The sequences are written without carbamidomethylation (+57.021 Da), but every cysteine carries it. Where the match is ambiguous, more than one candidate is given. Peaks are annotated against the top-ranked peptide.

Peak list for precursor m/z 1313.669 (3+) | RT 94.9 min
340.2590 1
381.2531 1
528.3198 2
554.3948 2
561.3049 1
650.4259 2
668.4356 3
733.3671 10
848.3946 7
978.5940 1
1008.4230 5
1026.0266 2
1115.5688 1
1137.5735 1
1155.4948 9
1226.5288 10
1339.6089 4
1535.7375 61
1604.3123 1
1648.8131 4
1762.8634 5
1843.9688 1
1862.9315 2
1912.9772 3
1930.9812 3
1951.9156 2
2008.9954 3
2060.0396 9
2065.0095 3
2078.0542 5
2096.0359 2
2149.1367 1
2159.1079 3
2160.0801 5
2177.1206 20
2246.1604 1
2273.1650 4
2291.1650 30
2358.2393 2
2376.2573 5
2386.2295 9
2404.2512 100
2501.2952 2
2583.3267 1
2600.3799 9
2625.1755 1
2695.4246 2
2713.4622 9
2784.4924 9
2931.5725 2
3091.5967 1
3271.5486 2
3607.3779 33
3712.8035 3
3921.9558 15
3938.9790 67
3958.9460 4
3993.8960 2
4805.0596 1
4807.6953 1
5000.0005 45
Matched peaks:
733.3671: y6
848.3946: y7
1008.4230: y8
1155.4948: y9
1226.5288: y10
1339.6089: y11
1535.7375: y13
1648.8131: y14
1762.8634: y15
2008.9954: y17
2096.0359: y18
3271.5486: y29
3712.8035: y33
340.2590: b3
554.3948: b5
668.4356: b6
978.5940: b9
1843.9688: b17
1930.9812: b18
2078.0542: b19
2177.1206: b20
2291.1650: b21
2404.2512: b22
2501.2952: b23
2600.3799: b24
2713.4622: b25
2784.4924: b26
2931.5725: b27
3091.5967: b28
650.4259: b6-H2O
1912.9772: b18-H2O
2060.0396: b19-H2O
2159.1079: b20-H2O
2160.0801: b20-NH3
2273.1650: b21-H2O
1137.5735: b21-NH3²⁺
2386.2295: b22-H2O
2583.3267: b24-NH3
2695.4246: b25-H2O
2149.1367: a20
2376.2573: a22
3938.9790: prec
528.3198: int(PVIAF)
Interpretation: LIIITNPNVDHQAVDEASFVNIPVIAFCDPSTCLR
Confidence: 0.99
Explained intensity: 79% | Backbone bonds with an ion: 18 of 34 | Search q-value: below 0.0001

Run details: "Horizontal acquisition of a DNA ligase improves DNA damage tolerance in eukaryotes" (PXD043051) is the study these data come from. The origin of the sample is Adineta vaga. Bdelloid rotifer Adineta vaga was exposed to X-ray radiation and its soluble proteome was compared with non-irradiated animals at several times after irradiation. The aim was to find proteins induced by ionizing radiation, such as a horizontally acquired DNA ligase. Recorded for this sample: material: whole animal soluble protein extract. Peptides were generated by digestion with trypsin. The instrument used was timsTOF Pro.